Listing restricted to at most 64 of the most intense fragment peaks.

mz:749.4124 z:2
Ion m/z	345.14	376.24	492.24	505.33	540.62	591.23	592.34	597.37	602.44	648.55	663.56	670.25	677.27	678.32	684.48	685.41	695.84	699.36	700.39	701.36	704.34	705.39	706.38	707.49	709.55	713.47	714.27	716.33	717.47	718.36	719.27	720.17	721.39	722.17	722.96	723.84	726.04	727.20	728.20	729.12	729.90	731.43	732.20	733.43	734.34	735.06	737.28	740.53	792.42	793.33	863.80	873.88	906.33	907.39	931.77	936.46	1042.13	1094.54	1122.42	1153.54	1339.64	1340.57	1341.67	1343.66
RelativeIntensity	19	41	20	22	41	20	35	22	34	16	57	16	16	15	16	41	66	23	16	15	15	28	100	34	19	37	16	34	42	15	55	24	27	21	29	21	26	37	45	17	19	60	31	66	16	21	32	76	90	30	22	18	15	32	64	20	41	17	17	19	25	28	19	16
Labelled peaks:
mz,ion
706.38,b4
792.42,y5
740.53,prec-H2O++
376.24,y1
592.34,y3
707.49,b4 iso1
907.39,y6
705.39,y4
505.33,y2
492.24,b2
591.23,b3
345.14,b1
1153.54,y8
1094.54,a8
1122.42,b8
906.33,b6
Call: [TMT6plex]-DFVDSLSEK[TMT6plex] 0.99
Modified residues: a TMT 6/10/11-plex tag on the N-terminus and a TMT 6/10/11-plex tag on K9; Calculated monoisotopic mass: 1496.8128 Da; Error: -1.7 ppm; Share of listed intensity explained: 29%; Cleavages seen: 8 of 8; Taxon: Mus musculus; Precursor neutral mass: 1496.810 Da

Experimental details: Material from Mus musculus was analysed. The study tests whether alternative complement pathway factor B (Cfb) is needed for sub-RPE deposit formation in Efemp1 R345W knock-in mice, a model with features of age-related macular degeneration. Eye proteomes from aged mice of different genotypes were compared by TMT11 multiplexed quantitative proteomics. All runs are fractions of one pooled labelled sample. The sample was digested using trypsin. Acquisition: CID on Orbitrap Fusion Lumos. Fragments were measured at unit resolution, so match them within 0.5 m/z.